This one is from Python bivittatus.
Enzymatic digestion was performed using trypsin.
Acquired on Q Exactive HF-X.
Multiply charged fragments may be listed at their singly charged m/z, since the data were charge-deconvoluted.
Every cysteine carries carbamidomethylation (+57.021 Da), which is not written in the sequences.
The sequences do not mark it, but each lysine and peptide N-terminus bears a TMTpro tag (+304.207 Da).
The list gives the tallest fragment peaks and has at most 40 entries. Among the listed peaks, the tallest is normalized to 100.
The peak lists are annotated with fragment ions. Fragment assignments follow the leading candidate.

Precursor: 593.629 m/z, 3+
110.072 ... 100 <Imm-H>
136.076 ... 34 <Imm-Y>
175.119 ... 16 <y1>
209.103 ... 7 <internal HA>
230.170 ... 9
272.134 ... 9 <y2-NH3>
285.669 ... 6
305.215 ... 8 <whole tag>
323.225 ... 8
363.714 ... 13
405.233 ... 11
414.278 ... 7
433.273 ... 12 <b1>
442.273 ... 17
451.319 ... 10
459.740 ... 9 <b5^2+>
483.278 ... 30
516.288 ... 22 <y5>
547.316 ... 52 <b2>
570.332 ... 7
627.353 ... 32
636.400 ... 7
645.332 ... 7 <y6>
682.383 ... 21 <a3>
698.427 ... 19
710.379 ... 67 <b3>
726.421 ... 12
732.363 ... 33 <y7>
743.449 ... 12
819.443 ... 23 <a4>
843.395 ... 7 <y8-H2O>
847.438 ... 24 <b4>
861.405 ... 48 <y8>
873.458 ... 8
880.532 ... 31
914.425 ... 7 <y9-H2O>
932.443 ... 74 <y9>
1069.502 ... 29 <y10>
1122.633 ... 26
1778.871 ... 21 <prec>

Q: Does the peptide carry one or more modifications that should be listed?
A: No, nothing to report.

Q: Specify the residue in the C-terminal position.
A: Arginine, R.

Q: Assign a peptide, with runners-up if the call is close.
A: QNYHAESEAGVNR, 0.99

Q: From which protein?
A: Ferritin (LOC103068100, A0A9F2R4C7), residues 7 to 19.

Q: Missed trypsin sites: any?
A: None.

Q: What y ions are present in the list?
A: y1, y5, y6, y7, y8, y9 and y10.